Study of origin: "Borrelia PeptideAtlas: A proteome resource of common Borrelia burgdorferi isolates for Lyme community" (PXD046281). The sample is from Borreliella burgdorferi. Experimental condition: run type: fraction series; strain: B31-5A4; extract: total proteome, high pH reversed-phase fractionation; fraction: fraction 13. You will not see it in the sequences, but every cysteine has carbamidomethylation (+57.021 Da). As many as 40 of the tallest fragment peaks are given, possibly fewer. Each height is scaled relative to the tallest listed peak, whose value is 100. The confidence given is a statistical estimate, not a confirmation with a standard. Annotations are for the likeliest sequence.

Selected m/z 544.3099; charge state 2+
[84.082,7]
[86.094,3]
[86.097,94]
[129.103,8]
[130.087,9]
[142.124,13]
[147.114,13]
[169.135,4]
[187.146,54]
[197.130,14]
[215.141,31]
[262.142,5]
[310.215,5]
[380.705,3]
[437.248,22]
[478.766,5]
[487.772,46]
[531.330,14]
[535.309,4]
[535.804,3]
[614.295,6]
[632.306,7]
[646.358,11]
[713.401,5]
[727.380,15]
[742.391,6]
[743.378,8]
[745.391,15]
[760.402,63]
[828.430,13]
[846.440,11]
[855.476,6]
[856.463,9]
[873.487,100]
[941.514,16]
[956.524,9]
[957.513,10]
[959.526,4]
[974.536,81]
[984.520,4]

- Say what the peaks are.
  imm(L/I) (86.097), y8+ (974.536), y8++ (487.772), b8+ (941.514), y4+ (531.330), b7+ (828.430), y1+ (147.114), y8-NH3+ (957.513), y1-NH3+ (130.087), y8-H2O+ (956.524), y1-H2O+ (129.103), imm(K-NH3) (84.082), b6+ (713.401), y8-H2O++ (478.766), prec-H2O++ (535.309), prec-NH3++ (535.804)

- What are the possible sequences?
  LQDISRN(deam)LK
Estimated probability: 98%

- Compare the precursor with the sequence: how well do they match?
  Calc. m/z 544.3089, error +1.8 ppm.

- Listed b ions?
  b6, b7 and b8.